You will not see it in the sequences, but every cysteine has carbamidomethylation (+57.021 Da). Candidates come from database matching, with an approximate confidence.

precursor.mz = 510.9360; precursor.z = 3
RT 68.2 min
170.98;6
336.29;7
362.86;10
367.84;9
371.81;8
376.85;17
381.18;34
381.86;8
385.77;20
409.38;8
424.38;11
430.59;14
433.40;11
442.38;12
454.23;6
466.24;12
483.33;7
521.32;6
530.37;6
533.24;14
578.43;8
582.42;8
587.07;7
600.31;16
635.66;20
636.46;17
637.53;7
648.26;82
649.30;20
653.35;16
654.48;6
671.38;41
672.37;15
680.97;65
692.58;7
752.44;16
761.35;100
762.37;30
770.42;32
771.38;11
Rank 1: GLSTLQAVLDS[Formyl]AAEK
Est. probability: 85%
Elemental formula: C65H111N17O25 | Precursor error: -4.9 ppm | Cleavages seen: 8 of 14 | Precursor neutral mass: 1529.786 Da | Order taken from the database: G1-L2, S3-T4, S11-K15
Explained peaks:
533.24,y5
648.26,y6
761.35,y7
381.18,y7²⁺
430.59,y8²⁺
466.24,y9²⁺
530.37,y10²⁺
587.07,y11²⁺
680.97,y13²⁺
170.98,b2
600.31,b6
671.38,b7
336.29,b7²⁺
770.42,b8
385.77,b8²⁺
442.38,b9²⁺
521.32,y10-H2O²⁺
454.23,b5-H2O
653.35,b7-H2O
752.44,b8-H2O
376.85,b8-H2O²⁺
433.40,b9-H2O²⁺
649.30,y6 M+1
654.48,b7-H2O M+1
672.37,b7 M+1
762.37,y7 M+1
771.38,b8 M+1

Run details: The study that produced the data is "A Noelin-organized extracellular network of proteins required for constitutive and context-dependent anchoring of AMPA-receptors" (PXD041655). Organisms in this study: Mus musculus and Rattus norvegicus. The sample: method: Orbitrap Elite, nanoLC-MS/MS, CID top-10, positive; genotype: wild type; treatment: affinity purification with anti-GluA1-4 antibody mix. enzyme=trypsin. Fragmentation | CID. The fragment scans are low resolution (about ±0.5 m/z).